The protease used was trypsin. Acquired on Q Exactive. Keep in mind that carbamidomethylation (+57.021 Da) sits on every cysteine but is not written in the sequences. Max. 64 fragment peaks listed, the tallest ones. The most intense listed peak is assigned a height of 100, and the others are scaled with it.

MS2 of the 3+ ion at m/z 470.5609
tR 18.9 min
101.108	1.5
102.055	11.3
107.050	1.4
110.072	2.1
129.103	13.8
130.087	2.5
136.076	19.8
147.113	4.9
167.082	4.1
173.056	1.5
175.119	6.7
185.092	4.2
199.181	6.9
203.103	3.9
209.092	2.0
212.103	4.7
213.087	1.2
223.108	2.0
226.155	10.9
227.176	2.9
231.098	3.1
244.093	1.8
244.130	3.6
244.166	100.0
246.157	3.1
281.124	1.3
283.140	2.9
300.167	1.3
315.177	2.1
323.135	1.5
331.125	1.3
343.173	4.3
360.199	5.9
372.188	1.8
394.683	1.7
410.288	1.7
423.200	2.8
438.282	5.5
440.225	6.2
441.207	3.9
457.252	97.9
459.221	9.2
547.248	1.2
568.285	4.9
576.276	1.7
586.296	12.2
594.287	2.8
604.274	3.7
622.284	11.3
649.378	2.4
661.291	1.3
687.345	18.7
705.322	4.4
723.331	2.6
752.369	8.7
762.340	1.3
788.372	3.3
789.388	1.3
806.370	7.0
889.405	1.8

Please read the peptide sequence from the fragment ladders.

Precursor at m/z 470.5609 and 3+, hence neutral mass 1408.661 Da.

We read the y series from the C-terminus, starting from water plus a proton (19.018):
y1 175.119: +156.101 = R
y2 246.157: +71.038 = A
y3 360.199: +114.042 = N
y4 457.252: +97.053 = P
y5 586.296: +129.044 = E
y6 687.345: +101.049 = T
Subtract the last y ion from the whole peptide (MH+): 722.32 = a stretch that the mass alone does not identify

b series, N-terminal end first, starting from the mass of a proton (1.007):
b2 244.130: +243.123 = a mass that would fit D + K, or R + S
b(n) 372.188: +128.058 = a mass that would fit Q, or A + G
b(n) 459.221: +87.033 = S
b(n) 622.284: +163.063 = Y
b(n) 723.331: +101.047 = T

That gives {243.123}{128.058}SYTTEPNAR; these steps do not settle the rest.

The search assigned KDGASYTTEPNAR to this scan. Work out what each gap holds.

243.123 Da is KD, whose residues add up to 243.122.
128.058 Da is GA, whose residues add up to 128.059.
Calculated mass 1408.658 Da; observed 1408.661 Da.

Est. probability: 99%
Peak annotations: a_1 101.108 | imm E 102.055 | imm Y 136.076 | int. DG 173.056 | y_1 175.119 | int. TT-18 185.092 | int. TT 203.103 | int. PN 212.103 | int. TE-18 213.087 | int. TE 231.098 | int. DGA 244.093 | b_2 244.130 | y_2 246.157 | b_3-18 283.140 | int. DGAS 331.125 | y_3-17 343.173 | y_3 360.199 | b_4 372.188 | y_4-17 440.225 | b_5-18 441.207 | y_4 457.252 | b_5 459.221 | y_5-18 568.285 | y_5 586.296 | a_6 594.287 | b_6-18 604.274 | b_6 622.284 | y_6 687.345 | b_7-18 705.322 | b_7 723.331 | b_8-18 806.370
Probably co-isolated: RPLAPNTNEENR (3+, m/z 470.91): b_4 438.282 | y_4 547.248 | b_6 649.378 | y_5 661.291 | y_6 762.340